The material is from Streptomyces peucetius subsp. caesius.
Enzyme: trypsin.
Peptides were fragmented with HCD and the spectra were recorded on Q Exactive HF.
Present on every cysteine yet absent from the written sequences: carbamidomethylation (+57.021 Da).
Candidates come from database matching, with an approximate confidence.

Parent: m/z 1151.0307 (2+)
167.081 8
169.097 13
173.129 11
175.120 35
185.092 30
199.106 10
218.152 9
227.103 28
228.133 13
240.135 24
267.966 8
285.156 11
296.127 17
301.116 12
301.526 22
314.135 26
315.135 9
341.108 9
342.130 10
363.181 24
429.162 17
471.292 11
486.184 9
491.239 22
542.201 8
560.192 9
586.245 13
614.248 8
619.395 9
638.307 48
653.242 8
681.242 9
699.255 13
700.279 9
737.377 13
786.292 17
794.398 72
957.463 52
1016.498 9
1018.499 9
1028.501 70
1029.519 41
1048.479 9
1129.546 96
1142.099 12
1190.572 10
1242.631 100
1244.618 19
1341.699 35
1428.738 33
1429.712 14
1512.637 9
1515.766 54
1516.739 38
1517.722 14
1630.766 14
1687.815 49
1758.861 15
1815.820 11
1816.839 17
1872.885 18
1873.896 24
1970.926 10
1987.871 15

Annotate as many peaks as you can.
{"175.12": "y1", "363.18": "y3", "491.24": "y4", "638.31": "y5", "737.38": "y6", "794.40": "y7", "957.46": "y8", "1028.50": "y9", "1129.55": "y10", "1242.63": "y11", "1341.70": "y12", "1428.74": "y13", "1515.77": "y14", "1687.82": "y16", "1758.86": "y17", "1872.89": "y19", "185.09": "b2", "314.14": "b3", "429.16": "b4", "486.18": "b5", "614.25": "b7", "786.29": "b9", "167.08": "b2-H2O", "296.13": "b3-H2O", "586.25": "a7", "199.11": "internal PE-CO", "227.10": "internal PE", "301.12": "internal N[Deamidated]GGA", "342.13": "internal PEN[Deamidated]", "1873.90": "y19 M+1"}

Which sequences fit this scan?
SPEN[Deamidated]GGAGDSSVLTAYGVFQGMR
Chance of being right: 0.99
Alternatives: none found